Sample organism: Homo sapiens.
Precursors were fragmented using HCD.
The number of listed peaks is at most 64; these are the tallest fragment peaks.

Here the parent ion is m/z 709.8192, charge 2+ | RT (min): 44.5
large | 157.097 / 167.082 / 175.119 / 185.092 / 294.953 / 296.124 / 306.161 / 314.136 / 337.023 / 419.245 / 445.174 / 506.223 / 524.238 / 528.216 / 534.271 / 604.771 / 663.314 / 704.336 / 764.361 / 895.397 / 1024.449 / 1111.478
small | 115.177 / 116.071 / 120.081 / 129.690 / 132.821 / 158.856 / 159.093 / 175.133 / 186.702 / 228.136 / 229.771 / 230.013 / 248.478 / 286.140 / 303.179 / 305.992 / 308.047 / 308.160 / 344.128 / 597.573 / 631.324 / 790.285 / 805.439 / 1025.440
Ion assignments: 764.36 is y(6); 895.40 is y(7); 314.14 is int. PSE; 296.12 is int. PSE-H2O; 663.31 is y(5); 306.16 is y(2); 1024.45 is y(8); 534.27 is y(4); 185.09 is int. PS; 175.12 is y(1); 419.25 is y(3); 1111.48 is y(9); 445.17 is int. PSEM; 506.22 is b(5)-H2O; 524.24 is b(5); 167.08 is int. PS-H2O; 604.77 is y(10)++; 157.10 is int. PS-CO; 308.16 is b(3)
Candidate sequences:
- [Gln->pyro-Glu]-QVPSEMTEDIMR, probability 99%
Molecular formula: C58H95N15O22S2
Error: +1.5 ppm
Share of listed intensity explained: 82%
Bond coverage: 10 of 11
From protein: Spermatogenesis-associated protein 19, mitochondrial (SPATA19, Q7Z5L4)
Residues: 126-137
Stretches of unproven order: Q1-V2